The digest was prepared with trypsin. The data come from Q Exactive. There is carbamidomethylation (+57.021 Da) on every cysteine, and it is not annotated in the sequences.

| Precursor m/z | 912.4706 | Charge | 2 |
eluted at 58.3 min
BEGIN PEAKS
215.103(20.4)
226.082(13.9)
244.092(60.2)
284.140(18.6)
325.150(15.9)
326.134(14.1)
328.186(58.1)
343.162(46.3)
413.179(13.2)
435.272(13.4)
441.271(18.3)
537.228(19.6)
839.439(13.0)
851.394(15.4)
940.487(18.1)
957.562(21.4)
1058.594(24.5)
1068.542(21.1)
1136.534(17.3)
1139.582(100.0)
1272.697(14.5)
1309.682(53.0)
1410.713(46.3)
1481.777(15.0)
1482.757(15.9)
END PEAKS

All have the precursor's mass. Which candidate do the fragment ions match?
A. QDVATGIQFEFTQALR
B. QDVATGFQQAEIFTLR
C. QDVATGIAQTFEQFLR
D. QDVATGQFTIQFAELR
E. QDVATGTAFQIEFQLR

Answer: C

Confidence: 0.99
Peak identities: y3 at 435.27; y6 at 839.44; y7 at 940.49; y8 at 1068.54; y9 at 1139.58; y11 at 1309.68; y12 at 1410.71; y13 at 1481.78; b2 at 244.09; b3 at 343.16; b2-18 at 226.08; b3-18 at 325.15; b3-17 at 326.13; int DV at 215.10